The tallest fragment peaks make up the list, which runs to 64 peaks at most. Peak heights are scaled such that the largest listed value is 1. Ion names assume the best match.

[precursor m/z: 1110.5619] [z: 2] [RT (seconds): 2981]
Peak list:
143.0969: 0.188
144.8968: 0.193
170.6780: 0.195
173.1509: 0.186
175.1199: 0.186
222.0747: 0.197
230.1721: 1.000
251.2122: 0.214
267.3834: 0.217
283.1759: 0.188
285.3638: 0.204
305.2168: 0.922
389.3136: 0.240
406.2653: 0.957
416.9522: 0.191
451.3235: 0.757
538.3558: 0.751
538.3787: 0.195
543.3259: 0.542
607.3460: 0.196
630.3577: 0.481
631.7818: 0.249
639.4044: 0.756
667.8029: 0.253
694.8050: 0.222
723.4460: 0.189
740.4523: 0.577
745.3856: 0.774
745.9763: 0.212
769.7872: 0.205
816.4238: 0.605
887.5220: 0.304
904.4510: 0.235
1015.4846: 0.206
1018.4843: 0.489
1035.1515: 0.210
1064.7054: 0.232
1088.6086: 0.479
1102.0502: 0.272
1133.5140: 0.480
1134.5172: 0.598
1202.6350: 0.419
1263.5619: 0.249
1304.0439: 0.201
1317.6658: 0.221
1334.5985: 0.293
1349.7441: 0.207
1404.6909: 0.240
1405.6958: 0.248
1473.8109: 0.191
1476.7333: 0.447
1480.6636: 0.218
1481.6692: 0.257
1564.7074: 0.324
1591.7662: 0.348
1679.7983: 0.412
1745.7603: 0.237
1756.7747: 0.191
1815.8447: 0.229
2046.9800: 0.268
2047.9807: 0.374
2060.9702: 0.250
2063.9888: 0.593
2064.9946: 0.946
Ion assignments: {"305.2168": "tag ion", "406.2653": "b1", "451.3235": "y1", "538.3558": "y2", "543.3259": "b2", "630.3577": "b3", "631.7818": "b9++", "639.4044": "y3", "740.4523": "y4", "745.3856": "b4", "816.4238": "b5", "887.5220": "y5", "1018.4843": "b7", "1102.0502": "precursor-NH3++", "1133.5140": "b8", "1134.5172": "b8 13C", "1202.6350": "y8", "1317.6658": "y9", "1404.6909": "y10", "1405.6958": "y10 13C", "1480.6636": "b11", "1481.6692": "b11 13C"}
Sequence: (+304.21)-THSDASDDEAFTTSK(+304.21)
Est. probability: 0.99
Other candidates: none
Molecular formula: C81[13C]14H148N20[15N]4O36
Theoretical neutral mass: 2219.0839 Da
Bond coverage: 14 of 14
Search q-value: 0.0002
Protein match: Rho GTPase-activating protein 5 (Arhgap5, P97393)
Organism: Mus musculus

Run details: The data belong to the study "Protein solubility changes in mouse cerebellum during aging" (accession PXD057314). Taxonomy: Mus musculus. Experimental condition: run type: fraction series; material: cerebellum; fraction: 42. Digestion of the proteins employed trypsin. Instrument: Orbitrap Exploris 480; fragmentation: HCD.